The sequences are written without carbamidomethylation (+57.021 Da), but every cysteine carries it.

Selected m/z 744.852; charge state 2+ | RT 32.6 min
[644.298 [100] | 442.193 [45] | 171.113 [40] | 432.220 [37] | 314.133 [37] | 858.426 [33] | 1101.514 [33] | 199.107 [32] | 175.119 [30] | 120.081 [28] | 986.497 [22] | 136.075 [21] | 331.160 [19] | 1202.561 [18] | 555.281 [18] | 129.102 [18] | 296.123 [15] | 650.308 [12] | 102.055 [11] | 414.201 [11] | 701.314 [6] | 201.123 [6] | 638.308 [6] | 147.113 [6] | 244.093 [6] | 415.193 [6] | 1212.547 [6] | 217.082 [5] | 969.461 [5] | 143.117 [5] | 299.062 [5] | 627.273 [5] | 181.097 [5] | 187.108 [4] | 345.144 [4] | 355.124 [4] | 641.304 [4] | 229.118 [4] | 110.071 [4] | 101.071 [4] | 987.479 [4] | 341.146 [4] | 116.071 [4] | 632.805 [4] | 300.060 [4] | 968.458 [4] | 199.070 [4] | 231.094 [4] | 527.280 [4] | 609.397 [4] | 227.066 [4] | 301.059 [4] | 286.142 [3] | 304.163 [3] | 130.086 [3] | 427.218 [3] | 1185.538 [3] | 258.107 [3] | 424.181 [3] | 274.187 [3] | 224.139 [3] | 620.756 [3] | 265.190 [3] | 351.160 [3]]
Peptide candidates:
#1 [Acetyl]-FPTDQLTPDQER (confidence 99%)
Mods: acetylation on the N-terminus
Formula: C64H97N17O24
Matched intensity: 70%
Backbone bonds with an ion: 8 of 11
Precursor neutral mass: 1487.689 Da
Order not fixed by the main ion series: D4-Q5, L6-T7, P8-D9
Peak annotations: imm. Q 101.07; imm. E 102.06; imm. F 120.08; int(PT-28) 171.11; y1 175.12; int(PT-18) 181.10; int(TD-18) 199.07; int(PT) 199.11; int(TD) 217.08; int(DQ) 244.09; int(QE) 258.11; int(PTD-18) 296.12; y2 304.16; int(PTD) 314.13; int(PDQ) 341.15; y3-17 415.19; int(LTPD) 427.22; y3 432.22; int(PTDQ) 442.19; y5-17 627.27; y11-18(2+) 641.30; y5 644.30; y11(2+) 650.31; y7 858.43; y8-17 969.46; y9 1101.51; b10 1185.54; y10 1202.56

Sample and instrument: The sample was prepared from Homo sapiens. The sample: run type: fraction series; material: post-mortem brain tissue; clinical group: dementia; fraction: ERLIC fraction 18. Enzymatic digestion was performed using trypsin. The peptide ions were fragmented by HCD.